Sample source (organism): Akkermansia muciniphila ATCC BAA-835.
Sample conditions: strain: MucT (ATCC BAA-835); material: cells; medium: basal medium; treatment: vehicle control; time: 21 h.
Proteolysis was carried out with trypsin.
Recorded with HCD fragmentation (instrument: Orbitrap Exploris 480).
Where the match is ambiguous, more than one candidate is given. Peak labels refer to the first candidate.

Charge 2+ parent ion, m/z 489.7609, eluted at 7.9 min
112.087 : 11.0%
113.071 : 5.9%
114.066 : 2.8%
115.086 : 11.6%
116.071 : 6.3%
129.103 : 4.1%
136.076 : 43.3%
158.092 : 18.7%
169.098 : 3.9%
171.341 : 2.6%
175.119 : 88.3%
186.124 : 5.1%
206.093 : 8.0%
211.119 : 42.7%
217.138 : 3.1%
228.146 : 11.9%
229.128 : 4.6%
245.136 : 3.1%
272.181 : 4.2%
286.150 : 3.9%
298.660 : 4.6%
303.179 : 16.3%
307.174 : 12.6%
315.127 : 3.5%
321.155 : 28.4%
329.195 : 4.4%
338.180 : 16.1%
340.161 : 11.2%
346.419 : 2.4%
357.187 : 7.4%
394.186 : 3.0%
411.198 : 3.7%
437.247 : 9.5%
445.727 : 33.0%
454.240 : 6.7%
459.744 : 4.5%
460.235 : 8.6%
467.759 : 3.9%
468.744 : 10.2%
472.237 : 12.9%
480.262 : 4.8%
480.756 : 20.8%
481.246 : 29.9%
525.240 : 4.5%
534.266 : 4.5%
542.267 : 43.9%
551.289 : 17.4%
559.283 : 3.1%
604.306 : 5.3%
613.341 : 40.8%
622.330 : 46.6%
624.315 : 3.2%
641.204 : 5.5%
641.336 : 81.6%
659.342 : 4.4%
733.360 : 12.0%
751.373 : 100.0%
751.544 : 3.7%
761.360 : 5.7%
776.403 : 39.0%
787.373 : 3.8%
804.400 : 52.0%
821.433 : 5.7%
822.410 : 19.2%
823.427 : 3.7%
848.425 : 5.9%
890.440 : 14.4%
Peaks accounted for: 112.087 [immonium R-NH3], 136.076 [immonium Y], 158.092 [y1-NH3], 175.119 [y1], 211.119 [b2-NH3], 228.146 [b2], 286.150 [int. RE], 315.127 [int. EAN], 321.155 [y2-NH3], 329.195 [a3], 338.180 [y2], 340.161 [b3-NH3], 357.187 [b3], 394.186 [b7-NH3++], 411.198 [b4-NH3], 437.247 [y3], 445.727 [y7-NH3++], 454.240 [y7++], 480.756 [precursor-H2O++], 481.246 [precursor-NH3++], 525.240 [b5-NH3], 534.266 [y4-NH3], 542.267 [b5], 551.289 [y4], 613.341 [a6], 622.330 [y5], 624.315 [b6-NH3], 641.336 [b6], 733.360 [y6-H2O], 751.373 [y6], 776.403 [a7], 787.373 [b7-NH3], 804.400 [b7], 890.440 [y7-NH3]
Matches:
  AREANVYR, confident, 99%
Chemical formula: C41H67N15O13
Error: +3.0 ppm
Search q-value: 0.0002
Organism: Akkermansia muciniphila
Precursor neutral mass: 977.507 Da
Order not fixed by the main ion series: none